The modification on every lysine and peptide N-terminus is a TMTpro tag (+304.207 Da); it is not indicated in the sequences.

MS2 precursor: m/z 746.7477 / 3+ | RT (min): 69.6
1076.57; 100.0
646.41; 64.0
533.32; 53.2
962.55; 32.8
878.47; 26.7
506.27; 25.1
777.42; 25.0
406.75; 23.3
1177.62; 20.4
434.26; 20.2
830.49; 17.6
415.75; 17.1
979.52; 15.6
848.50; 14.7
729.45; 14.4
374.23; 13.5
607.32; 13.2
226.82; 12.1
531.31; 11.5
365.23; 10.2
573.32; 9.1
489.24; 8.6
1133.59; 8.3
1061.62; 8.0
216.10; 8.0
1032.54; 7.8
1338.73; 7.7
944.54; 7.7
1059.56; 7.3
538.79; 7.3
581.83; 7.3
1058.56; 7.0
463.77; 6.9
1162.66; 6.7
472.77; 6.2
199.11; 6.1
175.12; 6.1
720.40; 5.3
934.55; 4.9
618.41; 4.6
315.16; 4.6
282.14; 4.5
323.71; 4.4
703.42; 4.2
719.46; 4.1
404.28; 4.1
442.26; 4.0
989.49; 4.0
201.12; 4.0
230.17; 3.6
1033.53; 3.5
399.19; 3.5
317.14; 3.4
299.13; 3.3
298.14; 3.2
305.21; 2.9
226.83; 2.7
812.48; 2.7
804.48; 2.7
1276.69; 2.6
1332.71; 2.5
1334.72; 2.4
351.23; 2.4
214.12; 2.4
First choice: EVLTTNVTPTTGLTPYAR, high
Formula: C93[13C]7H165N23[15N]2O32
Precursor error: -0.7 ppm
Intensity explained: 74%
Bonds covered: 14 of 17
Observed mass: 2237.221 Da
Labelled peaks: y1 175.12, internal TP 199.11, internal VT 201.12, internal NV 214.12, internal TN 216.10, internal TTN-H2O 299.13, whole tag 305.21, internal TNV 315.16, internal TTN 317.14, b1 434.26, y4-NH3 489.24, y4 506.27, b2 533.32, y10++ 538.79, y5 607.32, a3 618.41, b3 646.41, y6 720.40, b4-H2O 729.45, y7 777.42, b5-H2O 830.49, b5 848.50, y8 878.47, a6 934.55, b6-H2O 944.54, b6 962.55, y9 979.52, y10-H2O 1058.56, y10-H2O isotope 1059.56, b7 1061.62, y10 1076.57, b8 1162.66, y11 1177.62, y12 1276.69

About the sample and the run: The digest was prepared with trypsin. Instrument | Orbitrap Fusion Lumos.